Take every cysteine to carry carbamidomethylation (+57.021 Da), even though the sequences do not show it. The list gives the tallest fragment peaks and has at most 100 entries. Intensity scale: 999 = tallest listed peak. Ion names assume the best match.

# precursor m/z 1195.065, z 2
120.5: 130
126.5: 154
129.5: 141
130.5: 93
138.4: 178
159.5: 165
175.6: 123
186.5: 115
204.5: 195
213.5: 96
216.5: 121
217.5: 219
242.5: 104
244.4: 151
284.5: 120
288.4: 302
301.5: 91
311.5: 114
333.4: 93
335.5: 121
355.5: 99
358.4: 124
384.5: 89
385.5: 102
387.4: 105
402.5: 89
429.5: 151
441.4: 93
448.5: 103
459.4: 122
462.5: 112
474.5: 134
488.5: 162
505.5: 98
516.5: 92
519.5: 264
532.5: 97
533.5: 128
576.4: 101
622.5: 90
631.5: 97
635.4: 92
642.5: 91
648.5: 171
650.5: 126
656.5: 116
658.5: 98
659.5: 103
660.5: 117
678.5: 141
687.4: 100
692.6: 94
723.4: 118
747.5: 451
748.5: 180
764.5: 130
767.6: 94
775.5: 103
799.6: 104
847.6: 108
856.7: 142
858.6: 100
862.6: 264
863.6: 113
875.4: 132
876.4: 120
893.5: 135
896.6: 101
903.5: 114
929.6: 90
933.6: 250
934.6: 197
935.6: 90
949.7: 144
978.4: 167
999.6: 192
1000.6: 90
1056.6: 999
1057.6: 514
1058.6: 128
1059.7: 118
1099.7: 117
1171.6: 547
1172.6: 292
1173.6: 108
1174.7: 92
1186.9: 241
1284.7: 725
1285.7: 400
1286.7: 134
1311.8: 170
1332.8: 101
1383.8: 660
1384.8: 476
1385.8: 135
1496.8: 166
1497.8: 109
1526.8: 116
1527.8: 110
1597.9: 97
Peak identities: 448.5 is y3 | 519.5 is y4 | 648.5 is y5 | 747.5 is y6 | 862.6 is y7 | 999.6 is y8 | 1056.6 is y9 | 1171.6 is y10 | 1284.7 is y11 | 1383.8 is y12 | 692.6 is y12^2 | 1496.8 is y13 | 1597.9 is y14 | 799.6 is y14^2 | 856.7 is y15^2 | 949.7 is y16^2 | 288.4 is b3 | 678.5 is b6 | 893.5 is b8 | 660.5 is b6-18 | 775.5 is b7-17 | 875.4 is b8-18 | 650.5 is a6 | 764.5 is a7 | 748.5 is y6 isotope | 863.6 is y7 isotope | 1000.6 is y8 isotope | 1057.6 is y9 isotope | 1172.6 is y10 isotope | 1285.7 is y11 isotope | 1384.8 is y12 isotope | 1497.8 is y13 isotope
Top hit: SEAFGWNTIVLDGHDVEALCR
Match confidence: firm, 99%
Could also be: none in contention
PTMs: only the fixed ones; Formula: C104H157N29O34S; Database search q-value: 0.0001; Protein match: transketolase (A0A913XI36); Residues: 207-227; Taxon: Exaiptasia diaphana; Residues the ladder does not order: S1-A3, F4-G5, L19-R21

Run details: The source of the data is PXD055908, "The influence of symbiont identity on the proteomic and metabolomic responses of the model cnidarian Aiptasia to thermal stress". Sample organism: Exaiptasia diaphana. Sample conditions: material: host tissue fraction (symbionts removed). Protease used: trypsin. The spectra come from Orbitrap Fusion Lumos, and fragmentation was by HCD. MS2 resolution: low (0.5 m/z tolerance).